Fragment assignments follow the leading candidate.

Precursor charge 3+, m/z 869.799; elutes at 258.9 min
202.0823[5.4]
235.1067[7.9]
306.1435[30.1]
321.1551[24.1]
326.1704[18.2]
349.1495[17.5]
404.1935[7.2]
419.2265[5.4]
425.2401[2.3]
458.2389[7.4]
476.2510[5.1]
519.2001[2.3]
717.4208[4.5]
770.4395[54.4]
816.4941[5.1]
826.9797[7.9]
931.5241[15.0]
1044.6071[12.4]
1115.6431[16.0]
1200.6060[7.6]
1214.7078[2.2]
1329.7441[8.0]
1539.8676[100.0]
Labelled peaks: y6 at 717.4208 | y7 at 816.4941 | y8 at 931.5241 | y9 at 1044.6071 | y10 at 1115.6431 | y11 at 1214.7078 | y12 at 1329.7441 | y14 at 1539.8676 | y14^2 at 770.4395 | y15^2 at 826.9797 | b3 at 202.0823 | b4 at 349.1495 | b6-H2O at 519.2001 | a4 at 321.1551 | SF internal at 235.1067 | SFA internal at 306.1435 | PID internal at 326.1704 | LSFA internal at 419.2265 | PIDV internal at 425.2401
Leading candidate: SGGFMGLSFAIPIDVAIDVSNQLKK 65% / SGGFMGLSFAIPIDVALDVSNQLKK 20%
These differ only by I and L, which have the same mass.
Precursor neutral mass: 2606.375 Da

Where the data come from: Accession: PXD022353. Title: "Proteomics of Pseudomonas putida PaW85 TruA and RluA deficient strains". Taxonomy: Pseudomonas putida KT2440. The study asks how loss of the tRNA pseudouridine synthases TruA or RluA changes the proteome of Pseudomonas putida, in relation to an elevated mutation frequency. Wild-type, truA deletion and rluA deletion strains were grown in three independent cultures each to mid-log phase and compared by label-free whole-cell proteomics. Sample details: strain: PaW85 (KT2440 isogenic); material: whole cells; genotype: wild type; medium: M9 glucose + casamino acids; time: mid-log phase. Protease for the digest: trypsin. Source instrument: LTQ Orbitrap XL.